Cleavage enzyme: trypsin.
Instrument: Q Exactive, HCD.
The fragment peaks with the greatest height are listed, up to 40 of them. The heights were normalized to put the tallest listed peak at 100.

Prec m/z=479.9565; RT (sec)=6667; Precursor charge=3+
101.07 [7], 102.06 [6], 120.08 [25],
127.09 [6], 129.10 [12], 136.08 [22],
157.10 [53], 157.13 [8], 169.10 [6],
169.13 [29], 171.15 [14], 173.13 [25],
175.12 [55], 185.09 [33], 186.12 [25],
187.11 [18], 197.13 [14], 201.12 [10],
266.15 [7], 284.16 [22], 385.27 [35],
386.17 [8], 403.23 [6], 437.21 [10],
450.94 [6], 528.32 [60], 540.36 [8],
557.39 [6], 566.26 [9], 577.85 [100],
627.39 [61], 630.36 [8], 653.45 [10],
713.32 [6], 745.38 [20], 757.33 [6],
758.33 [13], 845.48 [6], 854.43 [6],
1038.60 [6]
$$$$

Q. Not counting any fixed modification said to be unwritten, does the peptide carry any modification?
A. No modification to report.

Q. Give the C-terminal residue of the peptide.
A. Arginine, R.

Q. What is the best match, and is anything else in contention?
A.
#1 SPVVGNDVIILRR [99%]

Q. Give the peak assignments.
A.
* 157.10 = a2
* 169.13 = internal PV-CO
* 175.12 = y1
* 185.09 = b2
* 197.13 = internal PV
* 266.15 = b3-H2O
* 284.16 = b3
* 385.27 = y6^2
* 386.17 = internal VGND
* 450.94 = y12^3
* 528.32 = y9^2
* 540.36 = y4-NH3
* 557.39 = y4
* 577.85 = y10^2
* 627.39 = y11^2
* 653.45 = y5-NH3
* 1038.60 = y9-NH3